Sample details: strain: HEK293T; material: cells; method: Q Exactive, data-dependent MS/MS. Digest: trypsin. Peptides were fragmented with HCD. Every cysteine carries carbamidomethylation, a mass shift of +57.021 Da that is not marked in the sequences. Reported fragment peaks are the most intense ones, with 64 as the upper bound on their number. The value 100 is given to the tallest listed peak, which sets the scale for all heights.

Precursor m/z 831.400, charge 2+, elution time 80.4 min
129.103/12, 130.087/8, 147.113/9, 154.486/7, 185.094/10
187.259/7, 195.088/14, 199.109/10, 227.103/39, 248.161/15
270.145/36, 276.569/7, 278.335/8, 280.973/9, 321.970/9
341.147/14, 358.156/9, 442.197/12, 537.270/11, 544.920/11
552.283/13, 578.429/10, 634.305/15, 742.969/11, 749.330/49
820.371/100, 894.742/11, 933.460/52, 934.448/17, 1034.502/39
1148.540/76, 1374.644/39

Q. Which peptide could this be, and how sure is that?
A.
1. LSSPENTIADEQETK, confident, 99%

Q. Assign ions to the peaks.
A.
y1-H2O: 129.103
y1-NH3: 130.087
y1: 147.113
int SP: 185.094
int PE-CO: 199.109
int PE: 227.103
y2: 248.161
b3-H2O: 270.145
int PEN: 341.147
int PENT: 442.197
y5: 634.305
y6: 749.330
y7: 820.371
y8: 933.460
y9: 1034.502
y10: 1148.540
y12: 1374.644

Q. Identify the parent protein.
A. Fibrous sheath-interacting protein 1 (FSIP1, Q8NA03), residues 558 to 572.

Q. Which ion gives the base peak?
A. At m/z 820.371 the ion is y7, which denotes the last 7 residues (ADEQETK), charge 1+.